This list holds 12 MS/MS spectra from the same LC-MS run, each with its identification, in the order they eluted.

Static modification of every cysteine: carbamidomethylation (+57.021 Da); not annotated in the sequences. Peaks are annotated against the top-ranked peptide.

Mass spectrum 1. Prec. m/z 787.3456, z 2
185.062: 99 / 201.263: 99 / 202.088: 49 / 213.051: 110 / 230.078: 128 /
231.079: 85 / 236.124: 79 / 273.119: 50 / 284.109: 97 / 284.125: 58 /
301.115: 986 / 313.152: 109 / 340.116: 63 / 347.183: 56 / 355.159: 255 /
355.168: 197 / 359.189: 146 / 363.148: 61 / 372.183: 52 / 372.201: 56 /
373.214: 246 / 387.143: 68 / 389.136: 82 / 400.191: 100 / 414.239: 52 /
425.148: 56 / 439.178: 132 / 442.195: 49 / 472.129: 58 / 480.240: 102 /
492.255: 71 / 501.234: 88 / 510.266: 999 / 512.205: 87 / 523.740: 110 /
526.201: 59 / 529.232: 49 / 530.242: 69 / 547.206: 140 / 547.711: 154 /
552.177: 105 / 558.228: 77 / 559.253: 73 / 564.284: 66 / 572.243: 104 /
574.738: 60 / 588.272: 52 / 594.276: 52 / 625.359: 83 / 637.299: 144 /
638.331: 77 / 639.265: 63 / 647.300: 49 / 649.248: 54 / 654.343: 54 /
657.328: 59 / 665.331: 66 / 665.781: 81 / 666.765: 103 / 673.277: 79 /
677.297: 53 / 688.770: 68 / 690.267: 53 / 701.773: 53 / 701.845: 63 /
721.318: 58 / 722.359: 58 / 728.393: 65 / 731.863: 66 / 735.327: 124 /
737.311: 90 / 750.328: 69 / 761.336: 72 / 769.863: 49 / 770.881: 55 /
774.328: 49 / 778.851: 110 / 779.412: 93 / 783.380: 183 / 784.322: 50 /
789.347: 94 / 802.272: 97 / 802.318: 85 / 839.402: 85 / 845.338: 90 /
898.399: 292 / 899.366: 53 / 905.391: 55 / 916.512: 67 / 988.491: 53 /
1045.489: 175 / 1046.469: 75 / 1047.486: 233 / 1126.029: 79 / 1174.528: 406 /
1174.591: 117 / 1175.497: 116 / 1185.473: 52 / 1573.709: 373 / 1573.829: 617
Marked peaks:
373.214 → y3
510.266 → y4
783.380 → y6
898.399 → y7
1045.489 → y8
1174.528 → y9
637.299 → y10^2+
230.078 → b2
301.115 → b3
529.232 → b5
492.255 → y4-18
721.318 → y12-17^2+
213.051 → b2-17
512.205 → b5-17
273.119 → a3
501.234 → a5
778.851 → precursor-17^2+
1573.709 → precursor
552.177 → int. EFDC
Likeliest peptide: DNAVEFDCIHPEK, 99%
Mass error: -7.1 ppm; Bond coverage: 8 of 12; Neutral mass: 1572.677 Da

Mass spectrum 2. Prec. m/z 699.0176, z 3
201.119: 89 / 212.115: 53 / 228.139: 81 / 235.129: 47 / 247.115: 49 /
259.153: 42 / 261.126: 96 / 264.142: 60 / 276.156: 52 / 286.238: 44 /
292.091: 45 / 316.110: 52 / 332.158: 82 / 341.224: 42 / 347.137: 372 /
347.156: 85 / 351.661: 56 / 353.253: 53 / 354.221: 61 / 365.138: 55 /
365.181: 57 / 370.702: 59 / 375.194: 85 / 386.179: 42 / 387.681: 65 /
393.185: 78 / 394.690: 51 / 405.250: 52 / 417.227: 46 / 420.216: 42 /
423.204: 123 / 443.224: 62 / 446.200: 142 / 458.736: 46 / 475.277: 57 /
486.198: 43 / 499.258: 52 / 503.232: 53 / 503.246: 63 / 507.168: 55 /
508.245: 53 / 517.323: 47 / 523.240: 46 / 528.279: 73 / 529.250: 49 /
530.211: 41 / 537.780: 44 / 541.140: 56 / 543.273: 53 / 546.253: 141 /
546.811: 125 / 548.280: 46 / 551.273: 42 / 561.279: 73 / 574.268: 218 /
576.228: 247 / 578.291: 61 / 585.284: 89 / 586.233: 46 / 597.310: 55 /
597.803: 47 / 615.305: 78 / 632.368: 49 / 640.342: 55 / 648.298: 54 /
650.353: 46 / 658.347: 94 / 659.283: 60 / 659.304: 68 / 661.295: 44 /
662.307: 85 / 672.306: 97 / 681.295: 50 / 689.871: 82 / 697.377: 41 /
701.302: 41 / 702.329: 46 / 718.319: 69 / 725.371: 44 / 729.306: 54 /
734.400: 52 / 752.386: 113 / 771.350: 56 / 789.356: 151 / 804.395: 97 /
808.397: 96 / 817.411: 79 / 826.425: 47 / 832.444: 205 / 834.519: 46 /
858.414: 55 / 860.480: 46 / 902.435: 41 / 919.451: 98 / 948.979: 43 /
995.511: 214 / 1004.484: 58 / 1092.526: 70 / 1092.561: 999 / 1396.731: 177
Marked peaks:
276.156 → y2
632.368 → y5
832.444 → y7
995.511 → y8
1092.561 → y9
597.310 → y10^2+
697.377 → y12^2+
347.137 → b3
446.200 → b4
574.268 → b5
702.329 → b6
789.356 → b7
902.435 → b8
537.780 → y9-18^2+
752.386 → y13-18^2+
771.350 → b7-18
443.224 → int. VQQS
503.232 → int. QM[+15.9949]VQ
Likeliest peptide: AQM[+15.9949]VQQSLTPYAEDLKEK, 99%
Mass error: +0.3 ppm; Bond coverage: 11 of 17; Neutral mass: 2094.031 Da

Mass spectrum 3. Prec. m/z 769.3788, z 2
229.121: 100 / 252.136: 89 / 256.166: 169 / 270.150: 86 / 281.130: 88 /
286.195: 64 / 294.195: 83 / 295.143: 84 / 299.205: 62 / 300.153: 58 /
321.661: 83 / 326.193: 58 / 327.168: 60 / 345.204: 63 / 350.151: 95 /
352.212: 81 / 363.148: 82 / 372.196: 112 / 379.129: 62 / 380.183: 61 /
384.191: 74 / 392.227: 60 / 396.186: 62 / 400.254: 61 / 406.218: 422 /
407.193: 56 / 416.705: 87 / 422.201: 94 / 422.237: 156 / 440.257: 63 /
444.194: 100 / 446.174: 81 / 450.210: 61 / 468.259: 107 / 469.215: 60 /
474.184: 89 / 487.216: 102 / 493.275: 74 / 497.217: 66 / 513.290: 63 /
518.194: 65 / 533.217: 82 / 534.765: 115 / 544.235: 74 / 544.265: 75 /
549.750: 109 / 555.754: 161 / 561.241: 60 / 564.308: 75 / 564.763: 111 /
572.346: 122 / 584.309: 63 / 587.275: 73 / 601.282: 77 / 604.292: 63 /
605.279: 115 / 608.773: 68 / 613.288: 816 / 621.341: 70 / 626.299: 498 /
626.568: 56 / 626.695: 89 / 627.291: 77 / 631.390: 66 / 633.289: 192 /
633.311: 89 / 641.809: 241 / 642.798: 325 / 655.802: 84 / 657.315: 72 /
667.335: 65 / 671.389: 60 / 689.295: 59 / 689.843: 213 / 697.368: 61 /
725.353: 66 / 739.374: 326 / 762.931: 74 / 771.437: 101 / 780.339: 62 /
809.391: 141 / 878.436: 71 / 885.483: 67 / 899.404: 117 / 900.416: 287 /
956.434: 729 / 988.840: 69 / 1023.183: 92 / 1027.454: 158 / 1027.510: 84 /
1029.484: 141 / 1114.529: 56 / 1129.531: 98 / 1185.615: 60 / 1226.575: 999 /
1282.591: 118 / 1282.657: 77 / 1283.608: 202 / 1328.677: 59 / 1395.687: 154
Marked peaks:
406.218 → y4
626.299 → y6
739.374 → y7
899.404 → y8
450.210 → y8^2+
956.434 → y9
564.763 → y11^2+
613.288 → y12^2+
1282.591 → y13
641.809 → y13^2+
1395.687 → y14
256.166 → b3
555.754 → y11-18^2+
604.292 → y12-18^2+
633.289 → y13-17^2+
725.353 → y15-17^2+
392.227 → b5-18
493.275 → b6-18
564.308 → b7-18
621.341 → b8-18
1114.529 → b12-18
327.168 → int. GPTA
Likeliest peptide: AALGPTAGCIGYGMAK, 99%
Mass error: +0.1 ppm; Bond coverage: 9 of 15; Neutral mass: 1536.743 Da

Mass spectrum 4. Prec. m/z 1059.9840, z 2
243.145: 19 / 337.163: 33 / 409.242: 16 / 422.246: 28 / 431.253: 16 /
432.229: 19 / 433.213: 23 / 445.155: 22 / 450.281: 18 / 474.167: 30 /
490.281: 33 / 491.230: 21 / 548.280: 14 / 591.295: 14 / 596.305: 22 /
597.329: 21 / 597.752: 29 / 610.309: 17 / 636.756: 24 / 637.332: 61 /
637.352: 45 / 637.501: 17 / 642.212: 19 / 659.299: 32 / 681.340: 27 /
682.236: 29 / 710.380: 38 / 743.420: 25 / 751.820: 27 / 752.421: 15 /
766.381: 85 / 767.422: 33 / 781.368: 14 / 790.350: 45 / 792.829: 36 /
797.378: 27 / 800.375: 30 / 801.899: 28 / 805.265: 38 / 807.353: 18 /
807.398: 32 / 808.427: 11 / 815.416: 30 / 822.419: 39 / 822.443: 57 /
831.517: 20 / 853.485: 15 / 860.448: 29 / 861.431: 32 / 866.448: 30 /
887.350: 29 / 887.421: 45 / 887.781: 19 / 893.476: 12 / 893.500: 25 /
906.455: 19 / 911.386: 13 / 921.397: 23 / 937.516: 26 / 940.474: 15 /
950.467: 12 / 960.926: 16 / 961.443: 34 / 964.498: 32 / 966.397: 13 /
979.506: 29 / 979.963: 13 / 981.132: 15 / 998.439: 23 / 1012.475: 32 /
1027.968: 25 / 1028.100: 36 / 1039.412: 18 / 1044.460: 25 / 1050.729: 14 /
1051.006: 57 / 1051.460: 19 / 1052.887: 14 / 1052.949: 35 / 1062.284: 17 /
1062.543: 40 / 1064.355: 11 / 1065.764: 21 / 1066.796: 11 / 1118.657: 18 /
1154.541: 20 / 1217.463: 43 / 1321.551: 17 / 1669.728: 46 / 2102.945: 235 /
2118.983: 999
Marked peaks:
409.242 → y3
637.332 → y5
766.381 → y6
1669.728 → y14
337.163 → b3
822.419 → b7
893.476 → b8
964.498 → b9
790.350 → b14^2+
432.229 → b4-18
433.213 → b4-17
1051.460 → precursor-17^2+
Likeliest peptide: QAHLCVLAANCDEPMYVK, 90%
Mass error: -7.6 ppm; Bond coverage: 9 of 17; Neutral mass: 2117.953 Da

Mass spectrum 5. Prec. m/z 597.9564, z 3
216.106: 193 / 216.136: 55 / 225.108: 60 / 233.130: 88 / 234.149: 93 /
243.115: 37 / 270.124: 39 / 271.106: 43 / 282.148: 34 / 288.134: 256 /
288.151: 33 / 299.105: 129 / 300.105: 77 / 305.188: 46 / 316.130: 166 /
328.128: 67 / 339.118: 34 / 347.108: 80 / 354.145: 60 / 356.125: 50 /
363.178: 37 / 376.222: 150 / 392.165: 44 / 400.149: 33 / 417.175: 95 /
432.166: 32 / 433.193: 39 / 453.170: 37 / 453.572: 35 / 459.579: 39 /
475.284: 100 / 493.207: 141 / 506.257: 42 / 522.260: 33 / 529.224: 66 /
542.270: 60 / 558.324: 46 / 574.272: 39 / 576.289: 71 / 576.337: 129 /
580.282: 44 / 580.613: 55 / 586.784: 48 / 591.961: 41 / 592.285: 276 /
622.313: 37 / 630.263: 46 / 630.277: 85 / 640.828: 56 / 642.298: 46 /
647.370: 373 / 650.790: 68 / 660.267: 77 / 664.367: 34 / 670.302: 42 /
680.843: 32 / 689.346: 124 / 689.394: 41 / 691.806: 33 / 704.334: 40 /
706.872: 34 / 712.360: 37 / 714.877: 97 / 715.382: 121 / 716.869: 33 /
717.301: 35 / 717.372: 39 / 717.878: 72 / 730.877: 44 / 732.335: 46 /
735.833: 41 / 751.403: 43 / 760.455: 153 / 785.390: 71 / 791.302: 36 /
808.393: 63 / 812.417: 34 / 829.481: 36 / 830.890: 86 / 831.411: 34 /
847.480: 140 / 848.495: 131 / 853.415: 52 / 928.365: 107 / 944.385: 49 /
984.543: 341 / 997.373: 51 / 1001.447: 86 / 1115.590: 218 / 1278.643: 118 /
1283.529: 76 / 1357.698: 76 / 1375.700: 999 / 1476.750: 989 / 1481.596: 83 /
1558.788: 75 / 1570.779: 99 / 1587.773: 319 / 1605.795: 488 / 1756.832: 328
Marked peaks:
234.149 → y2
305.188 → y3
376.222 → y4
475.284 → y5
576.337 → y6
647.370 → y7
760.455 → y8
847.480 → y9
984.543 → y10
1115.590 → y11
1278.643 → y12
1375.700 → y13
1476.750 → y14
1605.795 → y15
316.130 → b2
417.175 → b3
216.136 → y2-18
288.151 → y3-17
558.324 → y6-18
829.481 → y9-18
1357.698 → y13-18
1587.773 → y15-18
288.134 → a2
591.961 → precursor-18^3+
592.285 → precursor-17^3+
392.165 → int. PYM
493.207 → int. TPYM
529.224 → int. PYMH
Likeliest peptide: WETPYMHSLATVAASK, 99%
Mass error: -10.5 ppm; Bond coverage: 14 of 15; Neutral mass: 1790.847 Da

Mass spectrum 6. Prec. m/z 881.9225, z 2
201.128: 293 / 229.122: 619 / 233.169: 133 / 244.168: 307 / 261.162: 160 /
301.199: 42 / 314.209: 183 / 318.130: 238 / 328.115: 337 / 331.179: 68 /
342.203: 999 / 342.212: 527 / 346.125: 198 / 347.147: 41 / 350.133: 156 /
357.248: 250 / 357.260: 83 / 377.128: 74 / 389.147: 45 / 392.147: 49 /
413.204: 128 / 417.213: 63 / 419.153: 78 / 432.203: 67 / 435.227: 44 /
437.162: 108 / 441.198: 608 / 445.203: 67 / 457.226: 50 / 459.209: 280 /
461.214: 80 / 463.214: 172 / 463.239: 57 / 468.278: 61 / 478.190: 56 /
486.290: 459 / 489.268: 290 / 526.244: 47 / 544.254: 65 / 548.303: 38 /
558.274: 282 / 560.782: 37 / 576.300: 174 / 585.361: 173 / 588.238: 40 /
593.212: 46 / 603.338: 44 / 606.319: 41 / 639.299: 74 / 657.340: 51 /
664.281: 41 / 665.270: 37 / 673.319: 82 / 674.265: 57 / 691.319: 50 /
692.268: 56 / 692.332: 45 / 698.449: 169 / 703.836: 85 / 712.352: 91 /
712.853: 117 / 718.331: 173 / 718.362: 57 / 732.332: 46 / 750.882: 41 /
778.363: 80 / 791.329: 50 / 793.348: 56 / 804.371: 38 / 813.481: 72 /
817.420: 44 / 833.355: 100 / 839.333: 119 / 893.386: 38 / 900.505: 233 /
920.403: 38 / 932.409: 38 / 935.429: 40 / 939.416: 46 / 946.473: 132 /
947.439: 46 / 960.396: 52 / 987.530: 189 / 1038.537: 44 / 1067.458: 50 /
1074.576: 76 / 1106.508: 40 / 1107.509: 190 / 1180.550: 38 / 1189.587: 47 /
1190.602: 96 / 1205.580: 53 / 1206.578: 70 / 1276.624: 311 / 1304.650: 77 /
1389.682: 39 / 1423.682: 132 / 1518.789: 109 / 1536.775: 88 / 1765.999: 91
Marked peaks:
603.338 → y5
718.362 → y6
817.420 → y7
946.473 → y8
1106.508 → y9
1205.580 → y10
1304.650 → y11
346.125 → b3
459.209 → b4
558.274 → b5
657.340 → b6
328.115 → b3-18
441.198 → b4-18
318.130 → a3
1206.578 → y10 isotope
Likeliest peptide: [+42.0106]-SESLVVCEVDEDLVK, 99%
Mass error: -2.2 ppm; Bond coverage: 8 of 14; Neutral mass: 1761.830 Da

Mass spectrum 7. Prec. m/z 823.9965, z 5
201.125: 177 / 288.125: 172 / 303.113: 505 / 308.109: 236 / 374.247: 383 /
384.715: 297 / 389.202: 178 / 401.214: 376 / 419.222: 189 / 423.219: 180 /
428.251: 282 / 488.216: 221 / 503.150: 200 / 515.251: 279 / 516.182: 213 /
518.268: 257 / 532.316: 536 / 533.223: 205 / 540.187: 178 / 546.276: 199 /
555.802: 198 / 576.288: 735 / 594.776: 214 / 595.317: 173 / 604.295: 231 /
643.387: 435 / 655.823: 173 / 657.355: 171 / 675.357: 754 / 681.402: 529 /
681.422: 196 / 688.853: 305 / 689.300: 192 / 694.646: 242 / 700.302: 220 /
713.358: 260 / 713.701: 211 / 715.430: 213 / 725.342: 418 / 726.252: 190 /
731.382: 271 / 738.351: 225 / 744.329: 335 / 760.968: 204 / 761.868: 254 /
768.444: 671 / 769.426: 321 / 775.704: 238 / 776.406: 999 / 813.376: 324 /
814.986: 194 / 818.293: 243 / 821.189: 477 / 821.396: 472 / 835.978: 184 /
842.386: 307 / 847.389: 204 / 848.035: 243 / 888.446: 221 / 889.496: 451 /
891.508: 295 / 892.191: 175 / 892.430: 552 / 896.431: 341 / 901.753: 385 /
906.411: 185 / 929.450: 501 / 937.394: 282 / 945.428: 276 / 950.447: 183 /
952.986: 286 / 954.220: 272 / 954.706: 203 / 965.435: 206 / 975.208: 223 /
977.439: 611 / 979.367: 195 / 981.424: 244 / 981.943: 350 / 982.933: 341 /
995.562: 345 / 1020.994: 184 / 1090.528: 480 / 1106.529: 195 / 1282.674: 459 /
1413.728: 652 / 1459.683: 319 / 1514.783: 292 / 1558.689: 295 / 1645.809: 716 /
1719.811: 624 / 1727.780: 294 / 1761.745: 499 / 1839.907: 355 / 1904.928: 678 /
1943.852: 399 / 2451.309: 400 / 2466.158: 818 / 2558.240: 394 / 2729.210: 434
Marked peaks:
374.247 → y3
681.402 → y6
768.444 → y7
384.715 → y7^2+
995.562 → y9
555.802 → y10^2+
1282.674 → y12
1413.728 → y13
896.431 → y16^2+
1904.928 → y17
952.986 → y17^2+
1645.809 → y30^2+
303.113 → b3
1761.745 → b16
981.424 → b18^2+
700.302 → b19^3+
1106.529 → b20^2+
775.704 → b21^3+
901.753 → b24^3+
945.428 → b25^3+
533.223 → b5-18
965.435 → b8-17
1943.852 → b18-18
Likeliest peptide: GMNTFQFRPHCGEAGAVTHLLACFMTADNISHGLNLK, 90%
Mass error: +1.8 ppm; Bond coverage: 14 of 36; Neutral mass: 4114.946 Da

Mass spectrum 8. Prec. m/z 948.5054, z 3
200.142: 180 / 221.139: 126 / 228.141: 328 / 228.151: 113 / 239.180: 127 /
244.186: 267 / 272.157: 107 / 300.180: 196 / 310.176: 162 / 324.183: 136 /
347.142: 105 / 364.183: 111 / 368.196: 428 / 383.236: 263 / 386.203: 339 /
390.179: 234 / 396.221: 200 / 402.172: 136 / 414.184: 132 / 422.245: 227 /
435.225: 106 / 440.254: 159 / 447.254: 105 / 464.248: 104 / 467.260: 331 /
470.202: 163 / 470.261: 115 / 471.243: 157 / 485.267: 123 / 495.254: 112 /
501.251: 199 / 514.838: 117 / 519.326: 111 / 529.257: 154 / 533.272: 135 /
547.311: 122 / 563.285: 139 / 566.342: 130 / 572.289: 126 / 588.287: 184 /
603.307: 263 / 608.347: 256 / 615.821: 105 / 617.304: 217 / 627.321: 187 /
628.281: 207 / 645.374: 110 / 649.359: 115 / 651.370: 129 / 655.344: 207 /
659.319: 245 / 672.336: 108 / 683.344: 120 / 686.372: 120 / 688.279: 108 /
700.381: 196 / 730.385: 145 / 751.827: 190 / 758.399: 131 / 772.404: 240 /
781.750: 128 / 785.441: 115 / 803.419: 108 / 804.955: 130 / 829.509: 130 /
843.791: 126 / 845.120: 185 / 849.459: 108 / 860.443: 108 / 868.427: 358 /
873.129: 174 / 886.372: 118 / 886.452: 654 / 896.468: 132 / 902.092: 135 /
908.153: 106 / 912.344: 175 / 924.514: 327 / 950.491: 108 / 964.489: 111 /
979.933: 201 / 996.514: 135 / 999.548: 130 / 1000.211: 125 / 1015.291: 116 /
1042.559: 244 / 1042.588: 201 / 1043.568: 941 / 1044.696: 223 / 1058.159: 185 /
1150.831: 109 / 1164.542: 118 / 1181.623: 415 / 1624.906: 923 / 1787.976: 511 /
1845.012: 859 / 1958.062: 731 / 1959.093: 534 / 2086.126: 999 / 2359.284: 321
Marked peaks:
310.176 → y2
1042.559 → y9
1624.906 → y15
1787.976 → y16
1845.012 → y17
1958.062 → y18
2086.126 → y19
1043.568 → y19^2+
2359.284 → y21
386.203 → b4
485.267 → b5
758.399 → b7
886.452 → b8
999.548 → b9
396.221 → y7-17^2+
464.248 → y8-18^2+
368.196 → b4-18
467.260 → b5-18
628.281 → b6-17
868.427 → b8-18
200.142 → a2
470.261 → int. PTLAS
501.251 → int. VCLQ
Likeliest peptide: NIASVCLQIGYPTLASIPHTIINGYK, 90%
Mass error: -3.8 ppm; Bond coverage: 9 of 25; Neutral mass: 2842.494 Da

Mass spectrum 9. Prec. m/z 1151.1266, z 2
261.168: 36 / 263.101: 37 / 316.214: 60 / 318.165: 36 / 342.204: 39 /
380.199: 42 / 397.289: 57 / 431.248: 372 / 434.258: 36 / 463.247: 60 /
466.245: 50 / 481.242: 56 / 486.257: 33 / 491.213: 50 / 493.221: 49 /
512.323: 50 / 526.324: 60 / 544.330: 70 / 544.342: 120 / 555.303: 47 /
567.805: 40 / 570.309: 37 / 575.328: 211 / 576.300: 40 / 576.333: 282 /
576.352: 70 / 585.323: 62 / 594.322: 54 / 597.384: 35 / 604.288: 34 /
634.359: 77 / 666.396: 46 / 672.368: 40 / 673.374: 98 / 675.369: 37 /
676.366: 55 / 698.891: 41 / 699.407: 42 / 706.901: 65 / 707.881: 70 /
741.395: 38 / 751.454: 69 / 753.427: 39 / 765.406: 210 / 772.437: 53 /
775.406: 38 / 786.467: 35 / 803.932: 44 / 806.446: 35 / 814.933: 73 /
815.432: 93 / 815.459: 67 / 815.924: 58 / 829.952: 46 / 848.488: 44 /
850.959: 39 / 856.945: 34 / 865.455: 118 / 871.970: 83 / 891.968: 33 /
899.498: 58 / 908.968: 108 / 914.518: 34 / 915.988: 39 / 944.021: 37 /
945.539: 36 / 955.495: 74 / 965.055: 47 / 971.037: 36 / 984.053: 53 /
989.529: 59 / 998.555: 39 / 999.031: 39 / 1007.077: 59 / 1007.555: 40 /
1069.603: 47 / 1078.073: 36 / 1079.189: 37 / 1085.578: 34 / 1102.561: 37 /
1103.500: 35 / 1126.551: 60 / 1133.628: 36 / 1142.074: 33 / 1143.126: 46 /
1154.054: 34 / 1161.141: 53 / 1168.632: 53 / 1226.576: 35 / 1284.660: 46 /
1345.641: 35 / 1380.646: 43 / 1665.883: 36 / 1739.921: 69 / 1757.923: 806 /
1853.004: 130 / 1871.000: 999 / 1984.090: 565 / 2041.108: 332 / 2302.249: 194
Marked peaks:
318.165 → y3
431.248 → y4
544.330 → y5
673.374 → y6
772.437 → y7
634.359 → b13^2+
765.406 → b15^2+
814.933 → b16^2+
1757.923 → b17
1871.000 → b18
1984.090 → b19
2041.108 → b20
526.324 → y5-18
698.891 → b14-18^2+
1739.921 → b17-18
1853.004 → b18-18
263.101 → int. FD
481.242 → int. PPNAT
491.213 → int. FDVE
594.322 → int. PPNATL
815.432 → b16^2+ isotope
Likeliest peptide: GHPGVIPPNATLIFDVELIGLE, 90%
Mass error: -1.3 ppm; Bond coverage: 7 of 21; Neutral mass: 2300.239 Da

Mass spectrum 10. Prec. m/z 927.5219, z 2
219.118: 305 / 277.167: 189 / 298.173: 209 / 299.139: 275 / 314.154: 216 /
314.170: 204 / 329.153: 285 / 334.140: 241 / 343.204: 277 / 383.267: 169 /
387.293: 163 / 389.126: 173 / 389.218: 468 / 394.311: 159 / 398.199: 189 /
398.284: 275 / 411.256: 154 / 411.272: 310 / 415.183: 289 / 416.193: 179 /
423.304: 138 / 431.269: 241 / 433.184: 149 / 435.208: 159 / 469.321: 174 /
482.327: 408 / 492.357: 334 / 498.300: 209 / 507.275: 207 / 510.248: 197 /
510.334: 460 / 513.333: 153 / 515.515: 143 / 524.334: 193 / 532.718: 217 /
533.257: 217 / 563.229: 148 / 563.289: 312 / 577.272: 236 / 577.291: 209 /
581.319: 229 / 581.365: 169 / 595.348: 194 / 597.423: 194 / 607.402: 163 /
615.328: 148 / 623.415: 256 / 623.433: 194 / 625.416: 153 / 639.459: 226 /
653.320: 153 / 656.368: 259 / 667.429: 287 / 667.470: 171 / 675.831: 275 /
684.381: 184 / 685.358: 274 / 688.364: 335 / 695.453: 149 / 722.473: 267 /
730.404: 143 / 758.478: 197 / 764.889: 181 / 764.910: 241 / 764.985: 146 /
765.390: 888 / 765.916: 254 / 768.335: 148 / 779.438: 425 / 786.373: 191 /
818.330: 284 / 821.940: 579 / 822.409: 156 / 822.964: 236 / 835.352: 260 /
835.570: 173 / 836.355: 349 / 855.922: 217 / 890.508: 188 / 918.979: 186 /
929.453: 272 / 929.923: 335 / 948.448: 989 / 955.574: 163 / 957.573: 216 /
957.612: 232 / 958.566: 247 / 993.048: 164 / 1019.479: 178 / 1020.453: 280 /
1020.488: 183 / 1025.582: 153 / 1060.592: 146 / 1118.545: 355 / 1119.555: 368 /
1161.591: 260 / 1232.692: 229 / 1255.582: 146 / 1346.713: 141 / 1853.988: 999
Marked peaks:
577.272 → y4
835.352 → y6
948.448 → y7
1019.479 → y8
510.248 → y8^2+
1118.545 → y9
764.910 → y13^2+
423.304 → b4
510.334 → b5
623.415 → b6
835.570 → b8
818.330 → y6-17
1020.488 → y8 isotope
1119.555 → y9 isotope
Likeliest peptide: LVLPSLLVALEEESWR, 99%
Mass error: -0.3 ppm; Bond coverage: 9 of 15; Neutral mass: 1853.029 Da

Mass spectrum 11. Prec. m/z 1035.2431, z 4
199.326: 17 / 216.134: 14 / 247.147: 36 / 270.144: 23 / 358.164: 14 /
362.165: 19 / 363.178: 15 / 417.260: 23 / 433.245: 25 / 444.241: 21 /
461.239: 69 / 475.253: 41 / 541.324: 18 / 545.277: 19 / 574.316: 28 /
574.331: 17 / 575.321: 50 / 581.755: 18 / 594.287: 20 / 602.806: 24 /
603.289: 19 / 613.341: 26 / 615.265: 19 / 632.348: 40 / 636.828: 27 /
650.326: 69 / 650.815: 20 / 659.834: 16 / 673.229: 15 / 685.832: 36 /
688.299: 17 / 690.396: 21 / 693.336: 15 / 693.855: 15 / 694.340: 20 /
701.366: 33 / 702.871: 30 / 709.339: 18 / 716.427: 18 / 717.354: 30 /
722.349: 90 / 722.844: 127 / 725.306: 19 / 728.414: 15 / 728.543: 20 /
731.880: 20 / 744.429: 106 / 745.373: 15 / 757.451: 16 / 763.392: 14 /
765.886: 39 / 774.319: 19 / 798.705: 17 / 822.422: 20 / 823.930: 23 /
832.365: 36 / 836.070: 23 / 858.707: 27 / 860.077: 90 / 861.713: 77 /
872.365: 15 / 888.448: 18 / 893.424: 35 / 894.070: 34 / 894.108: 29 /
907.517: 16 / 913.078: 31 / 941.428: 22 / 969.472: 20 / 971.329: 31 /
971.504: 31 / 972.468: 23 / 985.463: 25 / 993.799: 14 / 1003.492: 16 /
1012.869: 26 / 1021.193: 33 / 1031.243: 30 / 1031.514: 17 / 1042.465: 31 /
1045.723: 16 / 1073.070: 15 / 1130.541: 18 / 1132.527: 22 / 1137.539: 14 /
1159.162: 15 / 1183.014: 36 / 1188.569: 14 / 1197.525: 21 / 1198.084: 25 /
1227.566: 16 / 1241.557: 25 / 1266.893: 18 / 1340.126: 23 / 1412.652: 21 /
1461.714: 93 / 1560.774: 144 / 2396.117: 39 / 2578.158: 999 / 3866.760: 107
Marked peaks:
709.339 → y11^2+
765.886 → y12^2+
822.422 → y13^2+
1197.525 → y19^2+
798.705 → y19^3+
2578.158 → y21
860.077 → y21^3+
247.147 → b2
362.165 → b3
461.239 → b4
574.331 → b5
744.429 → b7
1461.714 → b14
1560.774 → b15
941.428 → y7-18
1042.465 → y8-18
613.341 → b6-18
433.245 → a4
Likeliest peptide: FVDVLGLEDESLSGVPSPCCAMMLLFPLTQQHEDFR, 90%
Mass error: +1.9 ppm; Bond coverage: 11 of 35; Neutral mass: 4136.943 Da

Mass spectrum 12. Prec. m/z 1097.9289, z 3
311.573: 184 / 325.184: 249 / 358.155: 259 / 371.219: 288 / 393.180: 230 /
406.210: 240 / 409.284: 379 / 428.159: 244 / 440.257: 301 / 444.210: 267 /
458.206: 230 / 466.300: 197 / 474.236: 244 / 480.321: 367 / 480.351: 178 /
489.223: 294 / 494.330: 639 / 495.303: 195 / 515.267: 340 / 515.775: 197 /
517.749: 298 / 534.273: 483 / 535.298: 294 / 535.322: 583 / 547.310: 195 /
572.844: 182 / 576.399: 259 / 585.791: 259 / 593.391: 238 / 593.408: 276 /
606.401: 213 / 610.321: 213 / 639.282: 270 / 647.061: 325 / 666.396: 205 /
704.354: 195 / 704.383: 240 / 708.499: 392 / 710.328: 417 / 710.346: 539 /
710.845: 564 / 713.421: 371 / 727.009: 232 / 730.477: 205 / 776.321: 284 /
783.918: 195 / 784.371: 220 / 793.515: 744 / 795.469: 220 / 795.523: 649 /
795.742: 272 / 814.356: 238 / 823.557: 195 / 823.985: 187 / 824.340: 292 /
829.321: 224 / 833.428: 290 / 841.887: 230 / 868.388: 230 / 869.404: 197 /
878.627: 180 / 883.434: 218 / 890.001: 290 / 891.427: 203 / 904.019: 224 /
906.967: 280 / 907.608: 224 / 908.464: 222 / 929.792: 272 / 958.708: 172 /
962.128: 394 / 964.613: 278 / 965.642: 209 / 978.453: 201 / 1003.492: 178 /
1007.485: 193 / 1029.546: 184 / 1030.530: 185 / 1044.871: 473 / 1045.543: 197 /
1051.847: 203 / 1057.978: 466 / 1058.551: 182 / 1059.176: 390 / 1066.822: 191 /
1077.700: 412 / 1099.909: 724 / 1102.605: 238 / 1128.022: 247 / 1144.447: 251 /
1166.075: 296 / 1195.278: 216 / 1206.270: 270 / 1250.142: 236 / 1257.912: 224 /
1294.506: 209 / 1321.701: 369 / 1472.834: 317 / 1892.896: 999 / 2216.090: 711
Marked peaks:
406.210 → y3
534.273 → y5
704.383 → y7
710.346 → y14^2+
2216.090 → y21
1250.142 → y24^2+
494.330 → b5
593.408 → b6
793.515 → b8
710.845 → y14^2+ isotope
Likeliest peptide: GLLPLVSILGLPNLPIDFPTSAACQAVAGVCK, 90%
Mass error: -3.7 ppm; Bond coverage: 8 of 31; Neutral mass: 3290.765 Da

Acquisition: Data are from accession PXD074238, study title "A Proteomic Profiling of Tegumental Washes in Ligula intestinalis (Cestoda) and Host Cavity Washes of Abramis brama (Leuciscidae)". Recorded for this sample: extract: PBS wash with protease inhibitors. Peptides were generated by digestion with trypsin. What were the spectra measured on? timsTOF Pro.